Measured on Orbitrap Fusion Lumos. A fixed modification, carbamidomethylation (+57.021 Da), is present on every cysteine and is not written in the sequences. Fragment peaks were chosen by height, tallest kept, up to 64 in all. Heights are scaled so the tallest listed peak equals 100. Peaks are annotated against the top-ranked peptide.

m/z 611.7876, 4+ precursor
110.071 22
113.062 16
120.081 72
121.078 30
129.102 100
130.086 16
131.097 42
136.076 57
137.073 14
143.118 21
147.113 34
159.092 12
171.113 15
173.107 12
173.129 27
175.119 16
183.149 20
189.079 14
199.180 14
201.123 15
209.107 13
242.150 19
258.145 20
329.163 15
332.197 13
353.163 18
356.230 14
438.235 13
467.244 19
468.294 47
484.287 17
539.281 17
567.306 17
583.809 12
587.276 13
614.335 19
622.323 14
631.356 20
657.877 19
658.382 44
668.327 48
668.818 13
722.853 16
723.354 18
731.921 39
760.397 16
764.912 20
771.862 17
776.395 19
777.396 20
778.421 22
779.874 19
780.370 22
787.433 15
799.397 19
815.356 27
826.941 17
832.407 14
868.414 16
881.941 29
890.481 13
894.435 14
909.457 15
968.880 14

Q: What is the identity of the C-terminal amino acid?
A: Lysine (K).

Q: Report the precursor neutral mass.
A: In daltons, 2443.121, from (m/z − 1.00728) × 4.

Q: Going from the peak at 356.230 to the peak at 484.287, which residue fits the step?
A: The spacing of 128.057 matches glutamine (Q), whose residue mass is 128.059.

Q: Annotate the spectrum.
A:
147.113	y(1)+
438.235	y(3)+
539.281	y(4)+
668.327	y(5)+
815.356	y(6)+
356.230	b(4)+
484.287	b(5)+
631.356	b(6)+
778.421	b(7)+
909.457	b(8)+
583.809	b(10)++
722.853	b(12)++
779.874	b(13)++
129.102	y(1)-H2O+
130.086	y(1)-NH3+
258.145	y(2)-NH3+
120.081	b(3)-H2O++
614.335	b(6)-NH3+
136.076	immonium Y
723.354	b(12)++ 13C
780.370	b(13)++ 13C

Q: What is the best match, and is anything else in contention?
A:
#1 KGAVQFFMKEYDNAM[Oxidation]ETYQK	0.99

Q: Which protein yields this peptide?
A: Hsp70-Hsp90 organizing protein 2 (HOP2, Q5XEP2), residues 456 to 475.